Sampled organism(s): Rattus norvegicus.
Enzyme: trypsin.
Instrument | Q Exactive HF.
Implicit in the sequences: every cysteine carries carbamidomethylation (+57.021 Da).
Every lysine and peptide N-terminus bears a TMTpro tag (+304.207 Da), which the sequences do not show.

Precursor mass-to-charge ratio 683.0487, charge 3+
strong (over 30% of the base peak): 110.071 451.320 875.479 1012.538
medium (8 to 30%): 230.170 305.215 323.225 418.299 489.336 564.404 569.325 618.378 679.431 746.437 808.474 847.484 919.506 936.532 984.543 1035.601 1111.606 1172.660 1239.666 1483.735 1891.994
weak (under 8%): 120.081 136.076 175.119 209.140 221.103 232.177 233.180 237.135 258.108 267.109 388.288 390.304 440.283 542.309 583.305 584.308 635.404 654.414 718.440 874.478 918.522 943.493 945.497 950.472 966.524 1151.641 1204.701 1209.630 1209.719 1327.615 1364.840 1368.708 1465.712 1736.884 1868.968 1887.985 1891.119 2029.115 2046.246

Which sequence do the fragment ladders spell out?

Taking the precursor at m/z 683.0487 with its charge of 3+, we get a neutral mass of 2046.124 Da.

y series, C-terminal residue first, counted from water plus a proton (19.018):
y1 451.320: +432.302 = K(+304.21)
y2 564.404: +113.084 = L/I
y3 679.431: +115.027 = D
y4 808.474: +129.043 = E
y5 936.532: +128.058 = Q
y6 1035.601: +99.069 = V
y7 1172.660: +137.059 = H
Taking the last y ion from MH+ leaves 874.47 = a gap, left open

b series | from N-terminus | start H+ (1.007):
b1 418.299: +417.292 = L/I with the terminal +304.21
b2 489.336: +71.037 = A
b3 618.378: +129.042 = E
b4 746.437: +128.059 = Q
b5 875.479: +129.042 = E
b6 1012.538: +137.059 = H
b7 1111.606: +99.068 = V
b8 1239.666: +128.060 = Q
b9 1368.708: +129.042 = E
b10 1483.735: +115.027 = D
What is left from the last b ion to MH+ less water: 545.39 = possibly K(+304.21) + L/I

The matched peptide reads IAEQEHVQEDLK and has a calculated mass of 2046.124 Da. The steps do not tell L from I, so the letters chosen there are not shown by the ladders.

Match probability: 0.99
Fragment matches: imm. H = 110.071, internal HV-CO = 209.140, internal HV = 237.135, internal EQ = 258.108, internal EH = 267.109, intact tag = 305.215, a1 = 390.304, b1 = 418.299, y1 = 451.320, b2 = 489.336, y2 = 564.404, b3 = 618.378, y3 = 679.431, a4 = 718.440, b4 = 746.437, y4 = 808.474, a5 = 847.484, b5 = 875.479, y5-H2O = 918.522, y5-NH3 = 919.506, y5 = 936.532, a6 = 984.543, b6 = 1012.538, y6 = 1035.601, b7 = 1111.606, y7 = 1172.660, b8 = 1239.666, b9 = 1368.708, b10-H2O = 1465.712, b10 = 1483.735